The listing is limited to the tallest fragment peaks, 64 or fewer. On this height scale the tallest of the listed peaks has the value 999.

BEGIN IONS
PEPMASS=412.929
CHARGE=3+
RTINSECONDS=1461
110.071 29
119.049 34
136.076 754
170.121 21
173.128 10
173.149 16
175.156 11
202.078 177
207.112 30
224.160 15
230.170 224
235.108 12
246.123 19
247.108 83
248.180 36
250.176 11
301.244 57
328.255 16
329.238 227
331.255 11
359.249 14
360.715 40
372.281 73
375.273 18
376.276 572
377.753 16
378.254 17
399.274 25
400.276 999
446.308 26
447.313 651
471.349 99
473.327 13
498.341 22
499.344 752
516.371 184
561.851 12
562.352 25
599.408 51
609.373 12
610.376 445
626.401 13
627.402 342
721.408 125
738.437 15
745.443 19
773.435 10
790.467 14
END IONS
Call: [+229.1629]-VAVQYAK[+229.1629] (confident, 99%)
Modified residues: a TMT 6/10/11-plex tag on the N-terminus and a TMT 6/10/11-plex tag on K7 | Intensity explained: 86% | Cleavages seen: 6 of 6 | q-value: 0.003 | Precursor neutral mass: 1235.765 Da | Order taken from the database: none
Peak identities: immonium Y 136.076; int. YA-CO 207.112; y2++ 224.160; intact tag 230.170; int. YA 235.108; a1 301.244; b1 329.238; y1-NH3 359.249; a2 372.281; y1 376.276; b2 400.276; y2 447.313; a3 471.349; b3 499.344; a4 599.408; y3 610.376; b4 627.402; y4-NH3 721.408; y4 738.437; b5-NH3 773.435; b5 790.467

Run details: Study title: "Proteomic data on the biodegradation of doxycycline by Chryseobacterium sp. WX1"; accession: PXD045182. Sample from Chryseobacterium sp. P567. Sample details: strain: WX1; material: cells; time: 24 h; medium: doxycycline degradation medium. The peptides result from digestion with trypsin. Measured on Orbitrap Exploris 480 (HCD).